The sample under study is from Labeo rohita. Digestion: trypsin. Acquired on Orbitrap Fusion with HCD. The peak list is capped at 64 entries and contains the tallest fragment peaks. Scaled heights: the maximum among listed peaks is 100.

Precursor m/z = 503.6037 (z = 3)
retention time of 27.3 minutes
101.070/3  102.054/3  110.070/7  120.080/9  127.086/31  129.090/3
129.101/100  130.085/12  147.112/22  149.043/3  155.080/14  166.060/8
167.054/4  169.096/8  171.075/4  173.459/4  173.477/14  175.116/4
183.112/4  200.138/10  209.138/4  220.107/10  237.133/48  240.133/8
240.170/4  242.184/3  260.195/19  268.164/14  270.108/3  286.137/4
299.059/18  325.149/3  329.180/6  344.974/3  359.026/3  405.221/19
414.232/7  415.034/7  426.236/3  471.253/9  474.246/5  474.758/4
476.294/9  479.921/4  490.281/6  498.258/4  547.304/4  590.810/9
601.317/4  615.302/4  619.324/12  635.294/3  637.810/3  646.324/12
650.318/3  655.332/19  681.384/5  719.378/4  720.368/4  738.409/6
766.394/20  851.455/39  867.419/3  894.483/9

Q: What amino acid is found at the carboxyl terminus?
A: It is lysine (K).

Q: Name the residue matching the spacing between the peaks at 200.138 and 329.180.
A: Spacing 129.042 -> glutamate (E), residue mass 129.043.

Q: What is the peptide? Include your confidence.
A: AKESAQKFETELK
Reliability: 0.99

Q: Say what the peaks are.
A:
  147.112 y1
  260.195 y2
  490.281 y4
  619.324 y5
  766.394 y6
  894.483 y7
  590.810 y10^2
  655.332 y11^2
  719.378 y12^2
  479.921 y12^3
  200.138 b2
  329.180 b3
  615.302 b6
  129.101 y1-H2O
  130.085 y1-NH3
  242.184 y2-H2O
  237.133 y4-NH3^2
  601.317 y5-H2O
  646.324 y11-H2O^2
  183.112 b2-NH3
  101.070 immonium Q
  102.054 immonium E
  120.080 immonium F